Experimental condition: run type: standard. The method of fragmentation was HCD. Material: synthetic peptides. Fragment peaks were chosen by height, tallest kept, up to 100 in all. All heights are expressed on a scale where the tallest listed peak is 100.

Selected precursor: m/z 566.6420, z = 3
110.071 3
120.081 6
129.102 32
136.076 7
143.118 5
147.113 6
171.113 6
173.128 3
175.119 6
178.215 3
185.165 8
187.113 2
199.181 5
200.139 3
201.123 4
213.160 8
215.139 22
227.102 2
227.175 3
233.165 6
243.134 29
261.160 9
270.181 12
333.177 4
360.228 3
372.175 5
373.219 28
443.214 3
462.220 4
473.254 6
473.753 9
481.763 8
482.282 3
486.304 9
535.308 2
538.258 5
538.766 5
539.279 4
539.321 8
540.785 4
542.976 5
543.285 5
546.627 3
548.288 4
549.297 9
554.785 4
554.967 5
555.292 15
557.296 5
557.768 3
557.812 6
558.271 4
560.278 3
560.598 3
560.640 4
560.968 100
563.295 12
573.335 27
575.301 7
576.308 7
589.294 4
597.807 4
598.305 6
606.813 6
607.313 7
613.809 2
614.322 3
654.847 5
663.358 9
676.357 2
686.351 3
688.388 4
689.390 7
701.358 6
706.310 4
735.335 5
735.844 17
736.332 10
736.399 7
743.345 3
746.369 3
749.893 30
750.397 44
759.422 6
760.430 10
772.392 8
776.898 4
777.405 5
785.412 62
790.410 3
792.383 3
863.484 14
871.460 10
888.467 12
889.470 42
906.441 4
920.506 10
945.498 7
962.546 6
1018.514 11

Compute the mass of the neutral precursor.
By the relation M = (m/z − 1.00728) × 3, M is 1696.904 Da.

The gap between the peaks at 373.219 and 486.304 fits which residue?
The interval measures 113.085 and matches leucine or isoleucine (L/I), residue mass 113.084.

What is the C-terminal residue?
Arginine (R).

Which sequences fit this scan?
KAFRPFTNYSIPTR
Estimated probability: 99%

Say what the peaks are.
175.119,y1
373.219,y3
187.113,y3(2+)
486.304,y4
573.335,y5
736.399,y6
598.305,y10(2+)
676.357,y11(2+)
749.893,y12(2+)
785.412,y13(2+)
200.139,b2
481.763,b8(2+)
563.295,b9(2+)
606.813,b10(2+)
663.358,b11(2+)
776.898,y13-NH3(2+)
945.498,b8-NH3
473.254,b8-NH3(2+)
554.785,b9-NH3(2+)
597.807,b10-H2O(2+)
654.847,b11-NH3(2+)
560.640,precursor-H2O(3+)
560.968,precursor-NH3(3+)
120.081,F immonium
136.076,Y immonium
607.313,b10(2+)+i
750.397,y12(2+)+i
777.405,y13-NH3(2+)+i